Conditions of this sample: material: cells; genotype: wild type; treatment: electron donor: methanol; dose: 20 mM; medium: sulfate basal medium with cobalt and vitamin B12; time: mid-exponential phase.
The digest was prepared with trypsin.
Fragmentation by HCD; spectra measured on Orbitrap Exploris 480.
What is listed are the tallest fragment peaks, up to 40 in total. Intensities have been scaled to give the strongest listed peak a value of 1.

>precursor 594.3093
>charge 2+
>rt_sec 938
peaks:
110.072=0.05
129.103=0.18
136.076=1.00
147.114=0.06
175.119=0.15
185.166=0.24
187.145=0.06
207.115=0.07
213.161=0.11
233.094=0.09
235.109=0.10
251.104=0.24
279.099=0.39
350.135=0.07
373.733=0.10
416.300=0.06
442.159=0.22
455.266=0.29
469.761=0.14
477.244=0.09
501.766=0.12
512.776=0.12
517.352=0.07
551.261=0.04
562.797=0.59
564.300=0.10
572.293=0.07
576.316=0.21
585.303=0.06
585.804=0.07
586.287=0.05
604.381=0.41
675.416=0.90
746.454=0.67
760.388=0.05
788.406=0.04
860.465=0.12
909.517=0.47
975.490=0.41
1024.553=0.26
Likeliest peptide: YDYAASTLKR
Confidence in the match: very strong, 99%
Elemental formula: C53H82N14O17
Calculated monoisotopic mass: 1186.5982 Da
Mass error: +4.9 ppm
Stretches of unproven order: L8-K9
Marked peaks: [(136.08, "imm(Y)"), (175.12, "y1"), (207.12, "internal-YA-CO"), (235.11, "internal-YA"), (251.10, "a2"), (279.10, "b2"), (350.14, "internal-DYA"), (373.73, "y7++"), (416.30, "y3"), (442.16, "b3"), (455.27, "y8++"), (512.78, "y9++"), (517.35, "y4"), (585.30, "parent-H2O++"), (585.80, "parent-NH3++"), (604.38, "y5"), (675.42, "y6"), (746.45, "y7"), (909.52, "y8"), (1024.55, "y9")]
Looks chimeric with: LVDGQVVTSGGR (2+), giving b2 213.16, y5 477.24, y6 576.32, y9 860.47, y10 975.49